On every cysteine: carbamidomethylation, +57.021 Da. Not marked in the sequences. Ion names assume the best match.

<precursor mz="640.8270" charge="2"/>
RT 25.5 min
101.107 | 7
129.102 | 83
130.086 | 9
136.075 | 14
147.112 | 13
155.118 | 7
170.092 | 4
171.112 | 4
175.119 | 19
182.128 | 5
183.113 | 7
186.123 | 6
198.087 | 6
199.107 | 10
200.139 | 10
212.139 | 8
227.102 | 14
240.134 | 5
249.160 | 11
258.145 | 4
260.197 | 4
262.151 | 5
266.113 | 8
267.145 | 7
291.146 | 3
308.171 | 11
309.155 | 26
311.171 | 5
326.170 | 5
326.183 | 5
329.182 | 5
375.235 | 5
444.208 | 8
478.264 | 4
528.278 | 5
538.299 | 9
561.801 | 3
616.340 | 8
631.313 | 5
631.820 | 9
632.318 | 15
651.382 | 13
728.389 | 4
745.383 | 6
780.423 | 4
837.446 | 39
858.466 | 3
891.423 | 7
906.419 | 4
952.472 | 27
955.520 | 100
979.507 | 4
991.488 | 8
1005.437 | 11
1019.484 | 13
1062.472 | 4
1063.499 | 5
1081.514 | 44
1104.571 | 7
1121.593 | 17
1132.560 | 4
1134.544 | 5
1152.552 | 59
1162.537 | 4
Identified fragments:
a1 101.11
immonium Y 136.08
y1 175.12
b2-H2O 182.13
b2-NH3 183.11
b2 200.14
y2 262.15
b3-H2O 311.17
b3 329.18
y3 375.24
b4 444.21
y4 538.30
prec-H2O 2+ 631.82
prec-NH3 2+ 632.32
y5 651.38
y6 780.42
y7 837.45
b8 906.42
y8 952.47
y9-H2O 1063.50
y9 1081.51
y10-H2O 1134.54
y10 1152.55
Best match: KAEDGELYISR
Estimated confidence: 0.99
Alternative assignments: -
Chemical formula: C55H89N15O20; Mass error: -1.1 ppm; Backbone bonds with an ion: 10 of 10; Protein: Large ribosomal subunit protein uL22 (rplV, A0A0H5B632); Location: 82-92; Precursor neutral mass: 1279.639 Da; Residues whose order the peaks leave open: none

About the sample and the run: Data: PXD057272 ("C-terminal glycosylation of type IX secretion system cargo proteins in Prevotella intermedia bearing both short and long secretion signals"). Species of origin: Prevotella intermedia ATCC 25611 = DSM 20706. Conditions of this sample: strain: ATCC 25611; medium: brain-heart infusion and tryptic soy broth with hemin, vitamin K and cysteine; time: 24 h growth. The proteins were cleaved with trypsin. Data acquired on Orbitrap Fusion Lumos.